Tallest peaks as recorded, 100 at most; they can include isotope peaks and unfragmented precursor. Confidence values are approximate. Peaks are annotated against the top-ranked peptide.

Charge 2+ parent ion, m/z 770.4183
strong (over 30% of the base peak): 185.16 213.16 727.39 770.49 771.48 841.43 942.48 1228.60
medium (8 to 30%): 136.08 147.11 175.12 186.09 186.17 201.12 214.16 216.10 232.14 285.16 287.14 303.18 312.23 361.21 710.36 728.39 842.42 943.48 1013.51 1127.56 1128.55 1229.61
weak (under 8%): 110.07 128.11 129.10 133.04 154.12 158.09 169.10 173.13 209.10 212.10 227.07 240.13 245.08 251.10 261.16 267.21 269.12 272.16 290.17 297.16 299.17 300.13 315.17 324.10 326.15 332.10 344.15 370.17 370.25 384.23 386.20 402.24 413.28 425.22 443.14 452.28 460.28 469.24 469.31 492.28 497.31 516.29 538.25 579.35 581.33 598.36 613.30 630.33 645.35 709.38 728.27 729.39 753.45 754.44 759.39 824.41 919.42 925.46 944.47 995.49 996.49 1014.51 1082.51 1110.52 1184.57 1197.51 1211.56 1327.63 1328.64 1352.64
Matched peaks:
175.12: y1 +R
232.14: y2 +G
303.18: y3 +A
402.24: y4 +V
516.29: y5 +N
630.33: y6 +N
727.39: y7 +P
841.43: y8 +N
942.48: y9 +T
1013.51: y10 +A
1127.56: y11 +N
1228.60: y12 +T
213.16: b2 +VL
312.23: b3 +V
413.28: b4 +T
598.36: b6 +NA
158.09: y1-17
613.30: y6-17
710.36: y7-17
824.41: y8-17
925.46: y9-17
995.49: y10-18
996.49: y10-17
1110.52: y11-17
581.33: b6-17
185.16: a2
173.13: internal-VT-28
186.09: internal-NA
201.12: internal-VT
212.10: internal-NP
216.10: internal-TN
269.12: internal-TNA-18
285.16: internal-NVA
287.14: internal-TNA
297.16: internal-VTN-18
315.17: internal-VTN
326.15: internal-NPN
386.20: internal-VTNA
425.22: internal-PNNV
186.17: a2 iso1
214.16: b2 iso1
728.39: y7 iso1
943.48: y9 iso1
1014.51: y10 iso1
1229.61: y12 iso1
Leading candidate: VLVTNATNPNNVAGR
Posterior probability: 0.99
Modifications: none; Elemental formula: C64H110N22O22; Theoretical neutral mass: 1538.8165 Da; Mass error: +3.6 ppm; Backbone bonds with an ion: 13 of 14; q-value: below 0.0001; From protein: DUF92 domain-containing protein (NCU11040, A7UWQ6); Protein positions: 274-288

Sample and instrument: The origin of the sample is Neurospora crassa. The digesting enzyme was trypsin. Spectra were acquired on Q Exactive.